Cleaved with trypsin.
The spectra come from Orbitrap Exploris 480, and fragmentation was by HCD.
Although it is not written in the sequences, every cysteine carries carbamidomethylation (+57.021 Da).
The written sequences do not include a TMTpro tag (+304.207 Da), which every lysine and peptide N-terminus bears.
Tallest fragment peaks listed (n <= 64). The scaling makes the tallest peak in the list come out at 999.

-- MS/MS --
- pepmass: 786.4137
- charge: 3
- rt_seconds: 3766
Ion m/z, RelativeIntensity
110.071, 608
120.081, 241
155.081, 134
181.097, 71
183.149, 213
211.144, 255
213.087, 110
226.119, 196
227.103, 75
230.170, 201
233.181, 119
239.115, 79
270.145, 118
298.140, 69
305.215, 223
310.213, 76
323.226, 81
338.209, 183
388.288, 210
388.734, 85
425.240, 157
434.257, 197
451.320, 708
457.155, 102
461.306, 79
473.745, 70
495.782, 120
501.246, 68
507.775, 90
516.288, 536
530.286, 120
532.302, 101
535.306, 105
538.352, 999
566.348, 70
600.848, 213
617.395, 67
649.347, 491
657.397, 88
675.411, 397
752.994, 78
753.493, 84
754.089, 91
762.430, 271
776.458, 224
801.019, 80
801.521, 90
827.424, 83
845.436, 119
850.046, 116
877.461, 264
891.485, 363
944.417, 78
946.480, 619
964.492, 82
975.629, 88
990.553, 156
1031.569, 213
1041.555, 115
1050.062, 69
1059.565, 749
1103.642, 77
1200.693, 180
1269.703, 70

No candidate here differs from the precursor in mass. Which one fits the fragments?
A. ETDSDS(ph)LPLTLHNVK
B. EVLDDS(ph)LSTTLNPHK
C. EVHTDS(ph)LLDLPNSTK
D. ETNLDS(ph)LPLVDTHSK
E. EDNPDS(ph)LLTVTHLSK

The answer is ETNLDS(ph)LPLVDTHSK, option D. Matched fragment ions of the b and y series: 3 for A, 2 for B, 2 for C, 18 for D and 3 for E.

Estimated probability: 0.99
Fragment annotation:
110.071 → Imm-H
183.149 → LP-CO internal
211.144 → LP internal
239.115 → TH internal
305.215 → whole tag
310.213 → PLV internal
338.209 → y3^2+
388.734 → y4^2+
425.240 → PLVD internal
434.257 → b1
451.320 → y1
495.782 → y6^2+
535.306 → b2
538.352 → y2
600.848 → y8^2+
649.347 → b3
657.397 → y9^2+
675.411 → y3
762.430 → b4
776.458 → y4
877.461 → b5
891.485 → y5
946.480 → b6-H3PO4
990.553 → y6
1059.565 → b7-H3PO4
1103.642 → y7
1200.693 → y8
1269.703 → b9-H3PO4